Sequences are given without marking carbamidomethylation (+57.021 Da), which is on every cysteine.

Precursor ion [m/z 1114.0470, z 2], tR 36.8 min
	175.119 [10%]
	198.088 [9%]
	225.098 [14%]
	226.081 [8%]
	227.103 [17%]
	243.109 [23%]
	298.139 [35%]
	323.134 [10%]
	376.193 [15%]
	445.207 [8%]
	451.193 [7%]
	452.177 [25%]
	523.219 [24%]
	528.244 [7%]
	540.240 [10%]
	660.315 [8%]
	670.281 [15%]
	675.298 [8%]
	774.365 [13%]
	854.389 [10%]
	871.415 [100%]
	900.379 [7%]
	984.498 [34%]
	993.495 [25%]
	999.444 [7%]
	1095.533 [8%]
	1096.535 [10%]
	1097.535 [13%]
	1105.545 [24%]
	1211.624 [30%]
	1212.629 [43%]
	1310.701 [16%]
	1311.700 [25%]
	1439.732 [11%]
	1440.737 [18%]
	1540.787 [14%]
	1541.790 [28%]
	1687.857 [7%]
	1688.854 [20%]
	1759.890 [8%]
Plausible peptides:
#1 QNPEAFTEVVQLPNHFSNR - very strong
Mods: none
Calculated mass: 2226.0818 Da
Precursor error: -1.0 ppm
Bond coverage: 12 of 18
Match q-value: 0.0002
Protein's organism: Equus caballus
Neutral mass: 2226.079 Da
Assignments:
| m/z | ion |
|---|---|
| 175.119 | y1 +R |
| 376.193 | y3 +SN |
| 660.315 | y5 +HF |
| 774.365 | y6 +N |
| 871.415 | y7 +P |
| 984.498 | y8 +L |
| 1211.624 | y10 +VQ |
| 1310.701 | y11 +V |
| 1439.732 | y12 +E |
| 1540.787 | y13 +T |
| 1687.857 | y14 +F |
| 243.109 | b2 +QN |
| 540.240 | b5 +PEA |
| 854.389 | y7-NH3 |
| 1095.533 | y9-NH3 |
| 225.098 | b2-H2O |
| 226.081 | b2-NH3 |
| 323.134 | b3-NH3 |
| 451.193 | b4-H2O |
| 452.177 | b4-NH3 |
| 523.219 | b5-NH3 |
| 670.281 | b6-NH3 |
| 900.379 | b8-NH3 |
| 999.444 | b9-NH3 |
| 1097.535 | b10-H2O |
| 1105.545 | parent-NH3++ |
| 227.103 | int. PE |
| 298.139 | int. PEA |
| 445.207 | int. PEAF |
| 675.298 | int. PEAFTE |
| 1096.535 | y9-NH3 13C |
| 1212.629 | y10 13C |
| 1311.700 | y11 13C |
| 1440.737 | y12 13C |

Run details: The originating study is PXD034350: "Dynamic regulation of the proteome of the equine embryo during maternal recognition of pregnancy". Taxonomy: Equus caballus. The study examines how the proteome and transcriptome of the equine embryo change during maternal recognition of pregnancy. Embryos were collected by uterine flushing from mares on days 10 to 13 after ovulation, and proteins were compared mainly between small (≤5 mm) and large (≥7 mm) embryos. Experimental condition: material: embryo (conceptus). For digestion, trypsin was used. Acquisition: HCD on Q Exactive HF.